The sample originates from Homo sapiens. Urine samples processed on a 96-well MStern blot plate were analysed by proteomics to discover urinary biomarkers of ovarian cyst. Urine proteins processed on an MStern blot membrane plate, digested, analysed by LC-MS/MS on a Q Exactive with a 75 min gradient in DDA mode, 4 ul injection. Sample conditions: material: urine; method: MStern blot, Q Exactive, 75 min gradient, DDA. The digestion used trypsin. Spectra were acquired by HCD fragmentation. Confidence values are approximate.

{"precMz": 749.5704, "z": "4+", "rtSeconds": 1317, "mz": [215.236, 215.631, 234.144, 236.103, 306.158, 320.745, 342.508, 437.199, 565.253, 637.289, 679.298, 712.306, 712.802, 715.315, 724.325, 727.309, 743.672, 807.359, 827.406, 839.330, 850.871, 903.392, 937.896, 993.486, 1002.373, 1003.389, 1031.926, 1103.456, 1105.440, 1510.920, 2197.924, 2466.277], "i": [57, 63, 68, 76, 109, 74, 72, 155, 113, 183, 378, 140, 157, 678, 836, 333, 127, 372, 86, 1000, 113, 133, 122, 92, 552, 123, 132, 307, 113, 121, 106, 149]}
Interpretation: KFQRQHMDSDSSPSSSSTYC[Carbamidomethyl]NQMMR (confidence 90%)
Calculated monoisotopic mass: 2994.2477 Da
Error: +1.6 ppm
Organism: Homo sapiens
Precursor neutral mass: 2994.252 Da
Explained peaks:
839.330  y6
724.325  b12 2+
715.315  b12-H2O 2+
679.298  y5
807.359  b14-H2O 2+
637.289  b10 2+
437.199  y3
903.392  b16 2+
937.896  b17-H2O 2+
565.253  y4
850.871  b15-H2O 2+
306.158  y2